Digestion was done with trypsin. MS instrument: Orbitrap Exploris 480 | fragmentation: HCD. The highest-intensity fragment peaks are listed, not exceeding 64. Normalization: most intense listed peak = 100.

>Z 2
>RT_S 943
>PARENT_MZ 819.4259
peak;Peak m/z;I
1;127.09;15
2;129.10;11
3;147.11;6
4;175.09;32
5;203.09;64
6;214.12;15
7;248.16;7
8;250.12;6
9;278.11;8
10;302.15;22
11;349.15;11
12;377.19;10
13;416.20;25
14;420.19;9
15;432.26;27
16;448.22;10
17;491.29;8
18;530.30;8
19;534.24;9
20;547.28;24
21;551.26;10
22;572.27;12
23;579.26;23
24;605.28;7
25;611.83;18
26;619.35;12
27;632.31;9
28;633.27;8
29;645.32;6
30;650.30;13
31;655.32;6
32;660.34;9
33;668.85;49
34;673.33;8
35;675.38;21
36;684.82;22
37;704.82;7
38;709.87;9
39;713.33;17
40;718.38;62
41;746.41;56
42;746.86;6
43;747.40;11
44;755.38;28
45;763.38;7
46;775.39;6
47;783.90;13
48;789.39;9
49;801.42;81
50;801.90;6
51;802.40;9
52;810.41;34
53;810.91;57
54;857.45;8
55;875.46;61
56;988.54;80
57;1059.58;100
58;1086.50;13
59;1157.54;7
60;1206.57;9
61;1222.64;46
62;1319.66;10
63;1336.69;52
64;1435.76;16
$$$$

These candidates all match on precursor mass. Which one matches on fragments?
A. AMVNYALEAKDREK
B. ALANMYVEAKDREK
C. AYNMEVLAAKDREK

A - AMVNYALEAKDREK. Series b and y, matched ions: 22 for A, 9 for B and 8 for C.

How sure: firm, 99%
Peak identities: y(9) 1059.58, y(8) 988.54, b(2) 203.09, y(12)++ 718.38, y(7) 875.46, p-NH3++ 810.91, y(6) 746.41, y(11) 1336.69, y(11)++ 668.85, y(10) 1222.64, p-H2O++ 810.41, a(2) 175.09, y(3) 432.26, b(4) 416.20, y(4) 547.28, b(5) 579.26, b(3) 302.15, y(5) 675.38, y(10)++ 611.83, y(12) 1435.76, int VN 214.12, y(13)++ 783.90, b(6) 650.30, int NYA 349.15, y(1)-H2O 129.10, y(11)-NH3 1319.66, a(5) 551.26, y(11)-NH3++ 660.34, y(12)-NH3++ 709.87, y(7)-H2O 857.45, y(9)++ 530.30, b(6)-NH3 633.27, b(12)-NH3++ 673.33, int NY 278.11, b(7) 763.38, y(1) 147.11, int NY-CO 250.12, y(13)-NH3++ 775.39